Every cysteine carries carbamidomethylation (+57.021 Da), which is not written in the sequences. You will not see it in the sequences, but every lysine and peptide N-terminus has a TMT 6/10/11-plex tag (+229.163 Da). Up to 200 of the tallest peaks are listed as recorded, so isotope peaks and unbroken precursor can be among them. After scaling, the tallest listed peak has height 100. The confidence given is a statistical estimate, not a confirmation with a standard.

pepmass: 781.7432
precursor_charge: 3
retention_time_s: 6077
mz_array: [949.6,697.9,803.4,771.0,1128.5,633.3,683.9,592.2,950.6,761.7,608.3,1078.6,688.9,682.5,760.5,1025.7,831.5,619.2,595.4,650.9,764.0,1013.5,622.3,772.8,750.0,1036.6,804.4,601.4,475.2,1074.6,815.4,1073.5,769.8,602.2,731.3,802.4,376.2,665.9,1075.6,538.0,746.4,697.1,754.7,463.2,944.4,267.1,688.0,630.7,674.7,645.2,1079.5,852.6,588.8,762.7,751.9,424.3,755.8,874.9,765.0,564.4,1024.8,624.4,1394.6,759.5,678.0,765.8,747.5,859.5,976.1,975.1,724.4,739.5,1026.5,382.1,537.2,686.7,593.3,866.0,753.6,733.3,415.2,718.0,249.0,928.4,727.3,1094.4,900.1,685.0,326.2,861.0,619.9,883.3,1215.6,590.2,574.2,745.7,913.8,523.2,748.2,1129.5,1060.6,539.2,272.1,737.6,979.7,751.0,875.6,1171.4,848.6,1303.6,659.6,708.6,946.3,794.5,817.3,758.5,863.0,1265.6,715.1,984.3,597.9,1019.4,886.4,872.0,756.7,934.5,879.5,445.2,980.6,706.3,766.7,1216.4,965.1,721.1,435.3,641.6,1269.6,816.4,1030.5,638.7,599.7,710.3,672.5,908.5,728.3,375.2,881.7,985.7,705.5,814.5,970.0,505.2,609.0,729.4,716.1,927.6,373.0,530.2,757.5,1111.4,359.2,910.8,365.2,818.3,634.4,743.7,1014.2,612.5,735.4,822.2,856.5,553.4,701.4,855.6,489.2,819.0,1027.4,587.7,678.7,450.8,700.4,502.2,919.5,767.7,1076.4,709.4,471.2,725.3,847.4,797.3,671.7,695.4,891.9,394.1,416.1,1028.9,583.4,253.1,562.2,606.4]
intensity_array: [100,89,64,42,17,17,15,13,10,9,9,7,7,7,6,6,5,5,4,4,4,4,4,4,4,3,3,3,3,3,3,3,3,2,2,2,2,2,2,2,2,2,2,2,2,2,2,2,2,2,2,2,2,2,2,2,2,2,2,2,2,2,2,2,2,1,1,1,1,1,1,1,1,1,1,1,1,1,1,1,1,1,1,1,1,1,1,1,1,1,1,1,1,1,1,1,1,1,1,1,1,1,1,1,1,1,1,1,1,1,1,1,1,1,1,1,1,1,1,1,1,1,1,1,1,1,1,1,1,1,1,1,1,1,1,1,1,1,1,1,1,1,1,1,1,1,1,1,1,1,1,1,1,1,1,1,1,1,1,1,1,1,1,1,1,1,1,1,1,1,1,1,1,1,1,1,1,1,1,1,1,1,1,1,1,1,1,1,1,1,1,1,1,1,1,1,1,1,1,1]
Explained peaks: 475.2 y9^2, 595.4 y5, 601.4 b4, 608.3 y11^2, 633.3 b10^2, 665.9 y12^2, 682.5 y6, 688.9 b11-H2O^2, 697.9 b11^2, 746.4 b12^2, 771.0 y14^2, 803.4 b6, 804.4 b6 iso1, 831.5 b14^2, 949.6 y9, 950.6 y9 iso1, 1013.5 b8, 1036.6 b18^2, 1078.6 y10, 1079.5 y10 iso1, 1128.5 b9, 1129.5 b9 iso1
Proposed peptide: GQGESDPLDHEPAVSPLLPR, probability 0.99
Mods: only the fixed ones
Chemical formula: C99[13C]4H164N27[15N]O34
Error: +0.4 ppm
Matched intensity: 62%
Backbone bonds with an ion: 10 of 19
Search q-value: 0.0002
From protein: Tyrosine-protein kinase ABL1 (ABL1, P00519)
Residues whose order the peaks leave open: G1-E4, S5-D6, P7-L8, A13-V14, P16-L18, P19-R20

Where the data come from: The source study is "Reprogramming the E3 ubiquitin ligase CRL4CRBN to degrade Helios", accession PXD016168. Organism: Homo sapiens. Conditions of this sample: run type: fraction series; strain: Jurkat; material: cells; health: T-cell acute lymphoblastic leukemia cell line; time: 4 hours; tmt channels: vehicle (DMSO) x3, ALV1 1 µM, ALV2 1 µM; fraction: 1. Proteins were subjected to digestion with trypsin. Mass spectrometer Orbitrap Fusion Lumos, fragmentation CID. Expect fragment mass errors of up to 0.5 m/z.